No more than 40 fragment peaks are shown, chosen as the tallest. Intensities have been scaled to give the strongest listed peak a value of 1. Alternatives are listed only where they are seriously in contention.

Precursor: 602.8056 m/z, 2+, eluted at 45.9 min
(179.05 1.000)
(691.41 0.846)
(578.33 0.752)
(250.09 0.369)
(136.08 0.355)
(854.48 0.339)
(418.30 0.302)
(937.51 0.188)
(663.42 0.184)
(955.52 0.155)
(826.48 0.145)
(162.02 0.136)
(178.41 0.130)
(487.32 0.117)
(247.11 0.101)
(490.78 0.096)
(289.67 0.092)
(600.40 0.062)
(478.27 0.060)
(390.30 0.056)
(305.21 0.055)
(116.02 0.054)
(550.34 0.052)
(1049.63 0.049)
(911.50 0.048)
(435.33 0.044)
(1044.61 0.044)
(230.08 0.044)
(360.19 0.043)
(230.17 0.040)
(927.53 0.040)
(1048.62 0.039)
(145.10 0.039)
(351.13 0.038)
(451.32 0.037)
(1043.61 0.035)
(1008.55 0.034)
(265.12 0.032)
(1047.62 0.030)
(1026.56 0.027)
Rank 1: (+304.21)-LC(+57.02)LYTAC(+57.02)
Confidence: almost certain, 99%
Competing matches: none found
Error: +1.2 ppm
Source protein: NAD-dependent malic enzyme, mitochondrial (ME2, P23368)
Organism: Homo sapiens
Observed mass: 1203.597 Da
Termini: one end was not made by the enzyme
Order taken from the database: none
Assigned peaks:
136.08,imm. Y
179.05,y1
247.11,internal YT-H2O
250.09,y2
265.12,internal YT
305.21,intact tag
351.13,y3
390.30,a1
418.30,b1
550.34,a2
578.33,b2
663.42,a3
691.41,b3
826.48,a4
854.48,b4
927.53,a5
937.51,b5-H2O
955.52,b5
1008.55,b6-H2O
1026.56,b6

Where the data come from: Sample from Homo sapiens. The sample: strain: HCT116; material: cell lysate; extract: soluble fraction after 48-58 °C heat gradient; multiplexed treatments: water control, O-acetyl-ADP-ribose, ADP-ribose, nicotinamide, NAD, AMP (1 mM each). The peptides come from proteins digested with trypsin. Instrument: Orbitrap Fusion Lumos, HCD.